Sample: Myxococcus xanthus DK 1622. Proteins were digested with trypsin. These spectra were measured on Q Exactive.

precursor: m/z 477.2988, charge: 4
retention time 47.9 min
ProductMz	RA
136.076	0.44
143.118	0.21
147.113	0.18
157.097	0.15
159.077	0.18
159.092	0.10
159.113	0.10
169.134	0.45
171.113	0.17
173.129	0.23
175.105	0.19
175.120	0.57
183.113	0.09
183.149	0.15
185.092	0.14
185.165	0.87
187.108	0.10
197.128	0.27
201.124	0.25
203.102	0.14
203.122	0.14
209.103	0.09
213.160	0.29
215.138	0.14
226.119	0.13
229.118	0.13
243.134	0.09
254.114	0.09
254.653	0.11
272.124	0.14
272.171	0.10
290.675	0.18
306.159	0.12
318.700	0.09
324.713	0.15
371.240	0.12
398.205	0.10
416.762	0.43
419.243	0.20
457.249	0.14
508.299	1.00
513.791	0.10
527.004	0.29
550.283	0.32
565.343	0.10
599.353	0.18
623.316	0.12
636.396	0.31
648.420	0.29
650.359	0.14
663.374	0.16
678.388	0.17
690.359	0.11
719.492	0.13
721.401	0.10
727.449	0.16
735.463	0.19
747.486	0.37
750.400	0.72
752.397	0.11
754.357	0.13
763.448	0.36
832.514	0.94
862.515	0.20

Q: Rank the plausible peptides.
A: VLDPARPILVPVKPHVR
Posterior probability: 0.99

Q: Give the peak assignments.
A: {"y1": 175.12, "a2": 185.17, "b2": 213.16, "y4++": 254.65, "y5++": 318.70, "y7++": 416.76, "y4": 508.30, "y14+++": 527.00, "y15+++": 565.34, "y5": 636.40, "internal-PARPIL": 648.42, "y6": 735.46, "y7": 832.51, "b8": 862.52}

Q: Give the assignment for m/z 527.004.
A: m/z 527.004 = y14+++; the last 14 residues (PARPILVPVKPHVR), charge 3+.

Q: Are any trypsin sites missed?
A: No, none.

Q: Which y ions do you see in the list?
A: y1, y4, y5, y6, y7, y14 and y15.